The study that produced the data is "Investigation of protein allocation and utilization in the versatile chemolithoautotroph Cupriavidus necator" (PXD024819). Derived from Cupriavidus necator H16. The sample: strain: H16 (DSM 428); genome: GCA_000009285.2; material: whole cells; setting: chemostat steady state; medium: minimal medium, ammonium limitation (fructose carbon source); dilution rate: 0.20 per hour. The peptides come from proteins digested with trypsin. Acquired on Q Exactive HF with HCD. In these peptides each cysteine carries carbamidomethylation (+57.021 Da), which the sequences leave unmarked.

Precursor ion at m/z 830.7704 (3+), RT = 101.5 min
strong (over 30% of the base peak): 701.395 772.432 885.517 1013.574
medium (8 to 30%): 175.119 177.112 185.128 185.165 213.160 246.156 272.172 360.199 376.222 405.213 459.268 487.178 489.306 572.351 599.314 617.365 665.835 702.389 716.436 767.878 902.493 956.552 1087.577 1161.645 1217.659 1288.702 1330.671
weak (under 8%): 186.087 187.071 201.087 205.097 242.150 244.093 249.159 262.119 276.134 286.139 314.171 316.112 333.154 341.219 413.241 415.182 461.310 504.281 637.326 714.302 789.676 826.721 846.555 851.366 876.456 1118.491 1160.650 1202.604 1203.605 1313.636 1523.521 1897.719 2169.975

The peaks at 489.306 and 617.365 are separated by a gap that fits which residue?
A residue mass of 128.059, that of glutamine (Q), matches the observed gap of 128.059.

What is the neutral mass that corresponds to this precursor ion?
2489.289 Da. Working: subtract the proton mass 1.00728 from the m/z, then multiply by 3.

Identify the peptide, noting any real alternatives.
IVYLQVDANADAGFGALAELVNAR
Estimated probability: 0.99

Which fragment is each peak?
y1 (175.119), y2 (246.156), y3 (360.199), y4 (459.268), y5 (572.351), y6 (701.395), y7 (772.432), y8 (885.517), y9 (956.552), y10 (1013.574), y11 (1160.650), y12 (1217.659), y13 (1288.702), b2 (213.160), b3 (376.222), b4 (489.306), b5 (617.365), b6 (716.436), b8 (902.493), b10 (1087.577), b11 (1202.604), b13 (1330.671), b13-NH3 (1313.636), a2 (185.165), a4 (461.310), internal AL (185.128), internal AN (186.087), internal DA (187.071), internal AE (201.087), internal GF (205.097), internal LQ (242.150), internal DAG (244.093), internal GFG (262.119), internal AGF (276.134), internal VDA (286.139), internal LAE (314.171), internal AGFG (333.154), internal LQV (341.219), internal YLQ (405.213), internal AELV (413.241), internal VYLQ (504.281), b11 13C (1203.605)

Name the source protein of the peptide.
Glucose-6-phosphate 1-dehydrogenase (zwf2, Q0K136), residues 94 to 117.